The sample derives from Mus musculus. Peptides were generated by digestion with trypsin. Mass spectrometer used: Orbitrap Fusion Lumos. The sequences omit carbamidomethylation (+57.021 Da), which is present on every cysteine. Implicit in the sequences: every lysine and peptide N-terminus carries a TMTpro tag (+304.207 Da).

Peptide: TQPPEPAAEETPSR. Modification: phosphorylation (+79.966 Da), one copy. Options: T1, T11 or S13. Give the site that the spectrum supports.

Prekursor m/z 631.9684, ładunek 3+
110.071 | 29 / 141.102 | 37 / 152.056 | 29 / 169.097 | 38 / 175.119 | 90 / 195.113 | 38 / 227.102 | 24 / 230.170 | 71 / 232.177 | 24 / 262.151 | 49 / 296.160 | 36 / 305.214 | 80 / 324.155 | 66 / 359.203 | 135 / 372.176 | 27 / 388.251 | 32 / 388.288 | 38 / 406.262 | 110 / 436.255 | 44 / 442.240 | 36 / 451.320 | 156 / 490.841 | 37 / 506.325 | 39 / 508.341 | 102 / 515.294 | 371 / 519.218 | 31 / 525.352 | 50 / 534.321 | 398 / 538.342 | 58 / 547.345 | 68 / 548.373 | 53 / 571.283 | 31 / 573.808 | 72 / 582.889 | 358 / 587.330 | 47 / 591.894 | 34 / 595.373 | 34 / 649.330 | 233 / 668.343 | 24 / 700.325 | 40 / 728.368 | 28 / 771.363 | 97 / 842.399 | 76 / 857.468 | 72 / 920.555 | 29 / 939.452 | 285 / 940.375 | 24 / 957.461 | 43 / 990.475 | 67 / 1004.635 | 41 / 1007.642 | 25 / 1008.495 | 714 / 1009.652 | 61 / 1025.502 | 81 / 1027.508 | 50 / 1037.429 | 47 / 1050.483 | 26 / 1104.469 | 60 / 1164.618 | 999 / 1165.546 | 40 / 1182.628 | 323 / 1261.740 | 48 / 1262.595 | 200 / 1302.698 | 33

The modification is located at T11, i.e. TQPPEPAAEET(ph)PSR. Ion evidence (y2 at 262.151 and y3 at 359.203) fits T11, not S13. Judged by b1 at 406.262, b2 at 534.321 and b5 at 857.468, the fit is to T11 and not to T1.

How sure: 99%
Fragment assignments:
m/z 175.119: y1
m/z 262.151: y2
m/z 305.214: intact tag
m/z 324.155: int(PPE)
m/z 359.203: y3
m/z 406.262: b1
m/z 442.240: y4-H3PO4
m/z 506.325: a2
m/z 519.218: y9 2+
m/z 534.321: b2
m/z 571.283: y5-H3PO4
m/z 700.325: y6-H3PO4
m/z 771.363: y7-H3PO4
m/z 842.399: y8-H3PO4
m/z 857.468: b5
m/z 939.452: y9-H3PO4
m/z 940.375: y8
m/z 1037.429: y9
m/z 1165.546: y11-H3PO4
m/z 1262.595: y12-H3PO4